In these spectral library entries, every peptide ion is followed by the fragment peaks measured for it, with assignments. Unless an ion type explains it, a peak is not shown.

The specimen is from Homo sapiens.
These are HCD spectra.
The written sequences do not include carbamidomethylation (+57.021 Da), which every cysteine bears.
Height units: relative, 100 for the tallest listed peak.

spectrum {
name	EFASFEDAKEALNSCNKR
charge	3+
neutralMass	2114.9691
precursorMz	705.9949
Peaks
{120.080, 37} "imm. F"
{131.080, 9} "int(AS-CO)"
{141.064, 4} "int(AS-H2O)"
{159.075, 7} "int(AS)"
{175.118, 24} "y1"
{191.116, 5} "int(FA-CO)"
{200.138, 9} "int(AK)"
{207.111, 20} "int(SF-CO)"
{219.111, 4} "int(FA)"
{235.106, 10} "int(SF)"
{245.075, 3} "int(ED)"
{249.121, 100} "a2"
{259.105, 19} "b2-H2O"
{277.116, 34} "b2"
{303.212, 5} "y2"
{315.164, 4} "int(DAK)"
{329.180, 4} "int(AKE)"
{330.142, 15} "b3-H2O"
{332.660, 6} "y5²⁺"
{348.152, 5} "b3"
{364.147, 4} "int(SFE)"
{392.142, 13} "int(FED)"
{417.173, 11} "b4-H2O"
{417.253, 6} "y3"
{435.181, 4} "b4"
{444.205, 6} "int(EDAK)"
{463.176, 4} "int(FEDA)"
{479.173, 5} "int(SFED)"
{546.261, 4} "y9²⁺"
{577.283, 7} "y4"
{610.309, 9} "y10²⁺"
{610.809, 12} "y10²⁺ M+1"
{636.818, 4} "y11-H2O²⁺"
{645.827, 15} "y11²⁺"
{646.329, 19} "y11²⁺ M+1"
{664.313, 21} "y5"
{694.336, 4} "y12-H2O²⁺"
{694.826, 6} "y12-NH3²⁺"
{703.342, 15} "y12²⁺"
{758.855, 5} "y13-H2O²⁺"
{761.328, 8} "y6-NH3"
{767.859, 15} "y13²⁺"
{768.362, 21} "y13²⁺ M+1"
{778.355, 40} "y6"
{841.393, 12} "y14²⁺"
{841.896, 25} "y14²⁺ M+1"
{874.419, 3} "y7-NH3"
{876.399, 7} "y15-NH3²⁺"
{884.910, 17} "y15²⁺"
{885.411, 28} "y15²⁺ M+1"
{891.438, 26} "y7"
{911.922, 6} "y16-NH3²⁺"
{920.428, 16} "y16²⁺"
{920.929, 29} "y16²⁺ M+1"
{945.455, 4} "y8-NH3"
{962.474, 37} "y8"
{1074.494, 5} "y9-NH3"
{1091.516, 37} "y9"
{1219.611, 10} "y10"
{1220.612, 10} "y10 M+1"
{1290.641, 4} "y11"
{1291.644, 5} "y11 M+1"
{1405.679, 5} "y12"
{1406.676, 5} "y12 M+1"
}
Conf.: 0.99

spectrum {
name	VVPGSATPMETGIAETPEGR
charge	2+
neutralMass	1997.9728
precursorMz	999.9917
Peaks
{127.087, 4} "int(PG-CO)"
{155.082, 10} "int(PG)"
{171.113, 2} "int(GI)"
{171.150, 10} "a2"
{173.093, 2} "int(AT)"
{175.120, 4} "y1"
{185.128, 21} "int(IA)"
{199.145, 4} "b2"
{201.107, 2} "int(PM-CO)"
{224.104, 5} "int(PGS-H2O)"
{229.102, 1} "int(PM)"
{232.141, 10} "y2"
{242.114, 18} "int(PGS)"
{313.151, 17} "int(PGSA)"
{341.183, 1} "int(VPGS)"
{358.144, 2} "int(PME)"
{414.199, 32} "int(PGSAT)"
{441.206, 2} "y4-NH3"
{458.237, 20} "y4"
{559.284, 17} "y5"
{594.326, 3} "b7-H2O"
{688.330, 5} "y6"
{694.329, 6} "y13²⁺"
{694.830, 7} "y13²⁺ M+1"
{744.852, 2} "y14²⁺"
{759.364, 17} "y7"
{872.451, 5} "y8"
{891.922, 19} "y18-H2O²⁺"
{900.927, 78} "y18²⁺"
{929.472, 12} "y9"
{1030.518, 19} "y10"
{1159.560, 11} "y11"
{1290.591, 7} "y12"
{1387.654, 100} "y13"
{1488.697, 12} "y14"
{1559.734, 5} "y15"
{1703.802, 2} "y17"
{1704.792, 3} "y17 M+1"
{1800.851, 6} "y18"
}
Conf.: 0.99